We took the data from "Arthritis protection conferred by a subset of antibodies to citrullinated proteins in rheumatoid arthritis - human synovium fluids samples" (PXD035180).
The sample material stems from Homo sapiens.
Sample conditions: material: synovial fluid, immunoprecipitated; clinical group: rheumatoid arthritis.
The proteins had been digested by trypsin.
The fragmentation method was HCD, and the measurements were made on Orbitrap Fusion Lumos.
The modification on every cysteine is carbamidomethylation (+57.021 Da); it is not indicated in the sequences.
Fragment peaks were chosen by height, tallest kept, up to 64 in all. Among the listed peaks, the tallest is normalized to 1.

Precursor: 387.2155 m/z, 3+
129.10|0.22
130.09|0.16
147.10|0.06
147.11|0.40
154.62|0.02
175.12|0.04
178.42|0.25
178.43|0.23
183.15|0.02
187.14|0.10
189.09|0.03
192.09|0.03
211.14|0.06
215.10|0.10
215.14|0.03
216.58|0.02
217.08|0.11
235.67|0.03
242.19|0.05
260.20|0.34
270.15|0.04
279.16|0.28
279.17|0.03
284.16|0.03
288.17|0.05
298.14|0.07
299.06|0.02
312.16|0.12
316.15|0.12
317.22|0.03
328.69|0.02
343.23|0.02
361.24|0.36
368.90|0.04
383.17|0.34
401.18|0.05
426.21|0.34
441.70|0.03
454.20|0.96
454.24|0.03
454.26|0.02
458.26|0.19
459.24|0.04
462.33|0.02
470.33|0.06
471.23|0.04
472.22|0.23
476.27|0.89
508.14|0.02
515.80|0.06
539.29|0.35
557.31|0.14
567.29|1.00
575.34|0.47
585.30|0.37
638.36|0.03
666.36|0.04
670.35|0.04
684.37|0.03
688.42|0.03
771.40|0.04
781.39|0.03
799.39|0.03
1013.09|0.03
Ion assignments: 567.29 (b5-H2O) | 454.20 (b4-H2O) | 476.27 (y4) | 575.34 (y5) | 147.11 (y1) | 585.30 (b5) | 361.24 (y3) | 383.17 (b3-H2O) | 260.20 (y2) | 472.22 (b4) | 129.10 (y1-H2O) | 458.26 (y4-H2O) | 130.09 (y1-NH3) | 557.31 (a5) | 316.15 (internal VDT) | 217.08 (a2) | 187.14 (internal TL-CO) | 215.10 (internal VD) | 298.14 (internal VDT-H2O) | 515.80 (y9++) | 242.19 (y2-H2O) | 401.18 (b3) | 288.17 (y5++) | 666.36 (b6-H2O) | 459.24 (y4-NH3) | 771.40 (a7) | 279.17 (y5-H2O++) | 192.09 (b3-H2O++) | 688.42 (y6) | 684.37 (b6) | 215.14 (internal TL) | 781.39 (b7-H2O) | 799.39 (b7) | 343.23 (y3-H2O)
Rank 1: EDRALVDTLK (99%)
Matched intensity: 75%; Backbone bonds with an ion: 8 of 9; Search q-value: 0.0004; Protein's organism: Homo sapiens; Residues the ladder does not order: D2-R3